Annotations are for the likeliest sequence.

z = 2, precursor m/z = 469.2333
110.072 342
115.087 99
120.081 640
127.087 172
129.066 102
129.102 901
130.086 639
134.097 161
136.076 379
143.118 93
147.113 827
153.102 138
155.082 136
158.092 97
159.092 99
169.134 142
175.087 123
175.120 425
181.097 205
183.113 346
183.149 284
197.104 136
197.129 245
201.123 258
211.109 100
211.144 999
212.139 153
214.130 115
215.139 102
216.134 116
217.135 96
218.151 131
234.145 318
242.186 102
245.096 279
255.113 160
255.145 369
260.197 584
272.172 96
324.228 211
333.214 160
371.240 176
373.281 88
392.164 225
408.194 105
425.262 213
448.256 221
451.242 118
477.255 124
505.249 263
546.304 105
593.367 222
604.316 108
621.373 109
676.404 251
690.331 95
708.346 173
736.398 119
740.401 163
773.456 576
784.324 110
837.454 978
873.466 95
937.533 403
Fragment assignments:
120.081	F immonium
129.102	y1-H2O
130.086	y1-NH3
147.113	y1
159.092	W immonium
181.097	b2-CH4SO
201.123	y2-NH3
218.151	y2
245.096	b2
392.164	b3
546.304	y5
Peptide: M(+15.99)PFAWAAK (70%) / GRRC(+57.02)SSSK (5%)
Another sequence also explains some of the peaks.

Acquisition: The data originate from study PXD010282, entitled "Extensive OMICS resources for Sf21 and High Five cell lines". Species in the dataset: Spodoptera frugiperda and Trichoplusia ni. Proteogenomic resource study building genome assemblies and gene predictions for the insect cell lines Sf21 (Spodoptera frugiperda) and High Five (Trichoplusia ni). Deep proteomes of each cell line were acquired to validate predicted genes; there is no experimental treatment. The sample: strain: Sf21; material: cells; extract: tryptic peptides, high pH reversed-phase prefractionated; method: MaxQuant Andromeda peak list, HCD FTMS. Protease: trypsin. Fragments with a clear isotope pattern were recalculated as singly charged ions.